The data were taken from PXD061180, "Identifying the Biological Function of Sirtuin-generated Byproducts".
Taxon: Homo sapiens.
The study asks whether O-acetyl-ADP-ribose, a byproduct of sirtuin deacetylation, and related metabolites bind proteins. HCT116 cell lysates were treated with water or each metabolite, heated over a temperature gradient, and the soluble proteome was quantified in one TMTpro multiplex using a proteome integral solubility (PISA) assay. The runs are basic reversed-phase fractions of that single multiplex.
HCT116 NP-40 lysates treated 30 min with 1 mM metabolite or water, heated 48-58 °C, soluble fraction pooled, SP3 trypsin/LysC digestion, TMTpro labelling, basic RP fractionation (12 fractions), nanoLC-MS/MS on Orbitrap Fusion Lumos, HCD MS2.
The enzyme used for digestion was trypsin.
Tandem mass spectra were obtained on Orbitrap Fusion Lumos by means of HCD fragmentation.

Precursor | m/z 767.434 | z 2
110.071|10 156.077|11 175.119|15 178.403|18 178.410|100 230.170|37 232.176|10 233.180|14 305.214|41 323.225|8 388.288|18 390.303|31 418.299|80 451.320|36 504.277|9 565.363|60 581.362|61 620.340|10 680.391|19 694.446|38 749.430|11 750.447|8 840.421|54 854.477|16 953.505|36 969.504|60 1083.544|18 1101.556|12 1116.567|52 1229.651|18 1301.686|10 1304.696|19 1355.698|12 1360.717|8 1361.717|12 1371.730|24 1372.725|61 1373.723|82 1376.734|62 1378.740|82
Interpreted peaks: intact tag at 305.214, a1 at 390.303, b1 at 418.299, y1 at 451.320, y2 at 565.363, b2 at 581.362, y3 at 680.391, b3 at 694.446, y4 at 840.421, b4 at 854.477, y5 at 953.505, b5 at 969.504, b6 at 1083.544, y6 at 1116.567
Candidate peptides:
- [TMTpro]-LYLC[Carbamidomethyl]DNK[TMTpro] [firm]
Modifications: a TMTpro tag on the N-terminus, carbamidomethylation on C4 and a TMTpro tag on K7
Formula: C56[13C]14H114N12[15N]4O19S
Calculated monoisotopic mass: 1532.8518 Da
Matched intensity: 47%
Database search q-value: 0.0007
Peptide ends: one end was not made by the enzyme